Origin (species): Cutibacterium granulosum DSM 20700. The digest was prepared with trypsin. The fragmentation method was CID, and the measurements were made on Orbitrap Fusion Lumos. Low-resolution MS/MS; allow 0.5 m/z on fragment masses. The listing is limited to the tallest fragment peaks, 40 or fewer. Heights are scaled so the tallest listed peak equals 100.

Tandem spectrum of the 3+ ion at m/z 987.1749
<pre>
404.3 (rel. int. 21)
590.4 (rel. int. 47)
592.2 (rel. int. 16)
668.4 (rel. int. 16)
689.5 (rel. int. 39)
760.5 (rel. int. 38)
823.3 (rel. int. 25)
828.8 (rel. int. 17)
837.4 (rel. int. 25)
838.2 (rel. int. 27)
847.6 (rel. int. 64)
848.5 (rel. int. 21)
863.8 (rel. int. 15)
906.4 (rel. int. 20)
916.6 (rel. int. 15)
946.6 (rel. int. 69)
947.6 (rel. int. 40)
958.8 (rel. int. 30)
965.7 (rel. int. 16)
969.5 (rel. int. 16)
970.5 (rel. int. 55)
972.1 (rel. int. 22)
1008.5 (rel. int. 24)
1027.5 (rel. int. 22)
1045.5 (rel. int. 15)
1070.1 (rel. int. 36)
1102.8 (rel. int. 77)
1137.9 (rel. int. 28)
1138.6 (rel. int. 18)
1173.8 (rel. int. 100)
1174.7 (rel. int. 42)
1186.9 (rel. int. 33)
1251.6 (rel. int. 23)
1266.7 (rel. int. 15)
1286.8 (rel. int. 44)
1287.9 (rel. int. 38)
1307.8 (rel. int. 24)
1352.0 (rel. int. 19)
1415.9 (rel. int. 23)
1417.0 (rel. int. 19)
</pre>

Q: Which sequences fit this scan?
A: {"NEWGQAHFPLAVGHEIAGVVSAVGEGVTK": "99%"}

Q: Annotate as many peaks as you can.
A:
y4 404.3
y6 590.4
y7 689.5
y8 760.5
y9 847.6
y10 946.6
y12 1102.8
y13 1173.8
y14 1286.8
y15 1415.9
y23 2+ 1137.9
y27 3+ 906.4
b8 970.5
b11 1251.6
b15 2+ 837.4
b6-H2O 668.4
y9 13C 848.5
y10 13C 947.6
y13 13C 1174.7
y14 13C 1287.9
y15 13C 1417.0

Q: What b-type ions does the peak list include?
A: b8, b11 and b15.

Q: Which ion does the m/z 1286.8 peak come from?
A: The annotation at m/z 1286.8 is y14, which stands for the last 14 residues (IAGVVSAVGEGVTK), charge 1+.

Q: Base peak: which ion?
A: The ion y13 accounts for m/z 1173.8: the last 13 residues (AGVVSAVGEGVTK), charge 1+.

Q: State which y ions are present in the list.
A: y4, y6, y7, y8, y9, y10, y12, y13, y14, y15, y23 and y27.